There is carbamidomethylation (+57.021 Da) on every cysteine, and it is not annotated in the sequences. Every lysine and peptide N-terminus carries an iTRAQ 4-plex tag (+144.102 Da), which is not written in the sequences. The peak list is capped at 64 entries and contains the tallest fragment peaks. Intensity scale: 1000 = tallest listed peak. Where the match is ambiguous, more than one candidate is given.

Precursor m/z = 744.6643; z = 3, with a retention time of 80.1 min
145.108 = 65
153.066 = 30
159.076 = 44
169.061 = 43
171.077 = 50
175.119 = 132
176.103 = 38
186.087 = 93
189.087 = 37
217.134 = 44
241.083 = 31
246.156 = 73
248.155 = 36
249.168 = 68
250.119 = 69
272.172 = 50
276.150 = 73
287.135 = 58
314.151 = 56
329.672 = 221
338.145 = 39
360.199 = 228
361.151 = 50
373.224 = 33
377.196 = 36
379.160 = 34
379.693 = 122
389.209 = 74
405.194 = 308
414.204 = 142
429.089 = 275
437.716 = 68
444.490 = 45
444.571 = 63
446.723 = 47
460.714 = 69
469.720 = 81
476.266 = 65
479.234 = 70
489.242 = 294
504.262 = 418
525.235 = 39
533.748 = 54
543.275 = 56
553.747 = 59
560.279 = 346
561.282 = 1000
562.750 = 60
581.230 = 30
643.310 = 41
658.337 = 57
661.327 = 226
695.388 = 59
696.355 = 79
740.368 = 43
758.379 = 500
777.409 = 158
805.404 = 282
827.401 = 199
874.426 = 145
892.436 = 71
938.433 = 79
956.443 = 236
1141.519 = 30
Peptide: MEVGPFSTGQES[+79.9663]PTAENAR
Reliability: very high
PTMs: phosphorylation on S12 | Elemental formula: C87[13C]3H143N25[15N]O36PS | Monoisotopic mass: 2230.9688 Da | Mass error: +1.0 ppm | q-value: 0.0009 | From protein: Ribosomal biogenesis protein LAS1L (LAS1L, Q9Y4W2) | Protein's organism: Homo sapiens
Annotation:
145.108 intact tag
159.076 internal-TG
171.077 internal-ST-H2O
175.119 y1
186.087 internal-GQ
189.087 internal-ST
246.156 y2
248.155 a1
276.150 b1
287.135 internal-TGQ
360.199 y3
377.196 a2
379.693 y7++
405.194 b2
414.204 y8-H3PO4++
476.266 a3
489.242 y4
504.262 b3
543.275 b4-H2O
560.279 y5
561.282 b4
643.310 y6-H2O
658.337 b5
661.327 y6
740.368 y7-H2O
758.379 y7
777.409 a6
805.404 b6
827.401 y8-H3PO4
874.426 b7-H2O
892.436 b7
956.443 y9-H3PO4
1141.519 y11-H3PO4

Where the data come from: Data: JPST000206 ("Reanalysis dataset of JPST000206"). The material is from Homo sapiens. Sample details: strain: HCT116; material: cells; extract: IMAC phosphopeptide enrichment; itraq mix: metastatic clone (116, 117) and non-metastatic parent clone (114, 115). Cleaved with trypsin. Instrument for these spectra: LTQ Orbitrap Velos.